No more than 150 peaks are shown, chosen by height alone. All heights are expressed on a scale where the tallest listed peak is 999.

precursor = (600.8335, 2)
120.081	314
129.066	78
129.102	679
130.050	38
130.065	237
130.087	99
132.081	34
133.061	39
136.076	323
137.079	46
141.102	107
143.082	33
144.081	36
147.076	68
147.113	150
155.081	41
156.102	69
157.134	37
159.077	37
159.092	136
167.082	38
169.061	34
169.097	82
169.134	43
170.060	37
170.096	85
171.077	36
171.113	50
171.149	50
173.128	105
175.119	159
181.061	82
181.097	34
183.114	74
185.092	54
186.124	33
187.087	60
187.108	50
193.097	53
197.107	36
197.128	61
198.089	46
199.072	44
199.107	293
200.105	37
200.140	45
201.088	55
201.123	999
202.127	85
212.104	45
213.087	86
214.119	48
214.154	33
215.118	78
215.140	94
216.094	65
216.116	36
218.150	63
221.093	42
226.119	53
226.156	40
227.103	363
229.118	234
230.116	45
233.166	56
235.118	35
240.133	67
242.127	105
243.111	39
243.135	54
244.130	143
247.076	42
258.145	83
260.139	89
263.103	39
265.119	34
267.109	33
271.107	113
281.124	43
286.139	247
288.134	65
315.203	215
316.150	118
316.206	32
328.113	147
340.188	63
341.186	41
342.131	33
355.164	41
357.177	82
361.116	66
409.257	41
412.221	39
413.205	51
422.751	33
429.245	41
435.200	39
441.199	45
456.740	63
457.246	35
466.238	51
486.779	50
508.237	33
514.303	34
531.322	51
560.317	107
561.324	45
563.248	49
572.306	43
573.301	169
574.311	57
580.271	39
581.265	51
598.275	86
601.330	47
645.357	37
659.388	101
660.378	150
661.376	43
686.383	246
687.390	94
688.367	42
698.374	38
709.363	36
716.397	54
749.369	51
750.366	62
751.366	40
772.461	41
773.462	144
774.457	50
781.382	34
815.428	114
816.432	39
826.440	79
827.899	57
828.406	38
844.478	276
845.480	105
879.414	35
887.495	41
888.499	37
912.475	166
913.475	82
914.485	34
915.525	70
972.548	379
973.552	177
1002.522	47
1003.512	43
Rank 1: DIGAAIERVEK
How sure: 99%
PTMs: none; Monoisotopic mass: 1199.6510 Da; Precursor error: +1.2 ppm; Intensity explained: 27%; Cleavages seen: 6 of 10; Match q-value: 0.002; Protein match: arginine--tRNA ligase (AA0117_g4860, A0A177DCL7); Position in protein: 384-394; Order not shown by the fragments: D1-I2, A5-E7, V9-E10
Annotation: y(1)+ at 147.11, y(4)+ at 531.32, y(7)++ at 422.75, y(8)+ at 915.53, y(9)+ at 972.55, y(9)++ at 486.78, b(2)+ at 229.12, b(3)+ at 286.14, b(4)+ at 357.18, b(8)+ at 826.44, y(1)-H2O+ at 129.10, y(1)-NH3+ at 130.09, y(4)-NH3+ at 514.30, a(2)+ at 201.12, a(3)+ at 258.15, a(2)+ iso1 at 202.13, y(9)+ iso1 at 973.55

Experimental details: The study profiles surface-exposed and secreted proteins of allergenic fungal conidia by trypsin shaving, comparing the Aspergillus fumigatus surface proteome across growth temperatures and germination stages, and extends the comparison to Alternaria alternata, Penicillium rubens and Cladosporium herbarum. Recorded for this sample: organism: Alternaria alternata; material: resting conidia. Enzymatic digestion was performed using trypsin. What were the spectra measured on? Q Exactive.